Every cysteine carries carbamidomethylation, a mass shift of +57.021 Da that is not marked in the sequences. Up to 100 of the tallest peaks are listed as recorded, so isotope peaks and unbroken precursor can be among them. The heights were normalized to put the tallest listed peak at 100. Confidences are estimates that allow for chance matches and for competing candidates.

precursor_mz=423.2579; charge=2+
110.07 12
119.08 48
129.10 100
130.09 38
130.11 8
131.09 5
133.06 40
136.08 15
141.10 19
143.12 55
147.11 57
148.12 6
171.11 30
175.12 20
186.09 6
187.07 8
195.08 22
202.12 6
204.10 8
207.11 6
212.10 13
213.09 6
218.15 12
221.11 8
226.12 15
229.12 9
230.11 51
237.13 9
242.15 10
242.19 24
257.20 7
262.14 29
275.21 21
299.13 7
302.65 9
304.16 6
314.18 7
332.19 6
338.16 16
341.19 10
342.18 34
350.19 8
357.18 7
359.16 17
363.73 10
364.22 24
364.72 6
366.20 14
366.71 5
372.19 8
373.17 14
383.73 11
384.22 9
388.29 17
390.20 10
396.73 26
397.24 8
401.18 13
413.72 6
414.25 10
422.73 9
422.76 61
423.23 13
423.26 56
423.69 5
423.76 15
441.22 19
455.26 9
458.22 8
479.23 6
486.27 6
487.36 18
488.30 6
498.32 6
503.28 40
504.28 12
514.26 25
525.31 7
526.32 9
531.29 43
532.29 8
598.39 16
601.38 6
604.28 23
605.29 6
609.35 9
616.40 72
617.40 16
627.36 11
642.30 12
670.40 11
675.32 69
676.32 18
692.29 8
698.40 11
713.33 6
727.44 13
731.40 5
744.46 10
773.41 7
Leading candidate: TQEVLKK
Probability: 0.99
Other possibilities: none
PTMs: none | Molecular formula: C37H68N10O12 | Calculated monoisotopic mass: 844.5018 Da | Error: -0.7 ppm | Bond coverage: 6 of 6 | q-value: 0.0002 | Protein: Splicing factor 3a subunit 2 (A0A0F7SHK5)
Peak identities: 129.10 y1-H2O+ | 130.09 y1-NH3+ | 130.11 y1-H2O+ 13C | 131.09 y1-NH3+ 13C | 147.11 y1+ | 148.12 y1+ 13C | 202.12 a2+ | 212.10 b2-H2O+ | 213.09 b2-NH3+ | 230.11 b2+ | 257.20 y2-H2O+ | 275.21 y2+ | 357.18 int(QEV) | 359.16 b3+ | 363.73 y6-H2O++ | 364.22 y6-NH3++ | 364.72 y6-NH3++ 13C | 388.29 y3+ | 414.25 prec-H2O++ | 423.26 prec++ | 423.76 prec++ 13C | 458.22 b4+ | 487.36 y4+ | 598.39 y5-H2O+ | 616.40 y5+ | 617.40 y5+ 13C | 727.44 y6-NH3+ | 744.46 y6+

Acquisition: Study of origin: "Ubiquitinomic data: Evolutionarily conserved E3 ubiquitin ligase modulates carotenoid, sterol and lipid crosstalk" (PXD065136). Derived from Phaffia rhodozyma. Sample conditions: strain: CBS 6938; genotype: wild type; material: cells; time: 12 h culture; extract: K-ε-GG ubiquitin remnant peptide enrichment. Enzyme used for proteolysis: trypsin. Acquired on Q Exactive HF-X with HCD.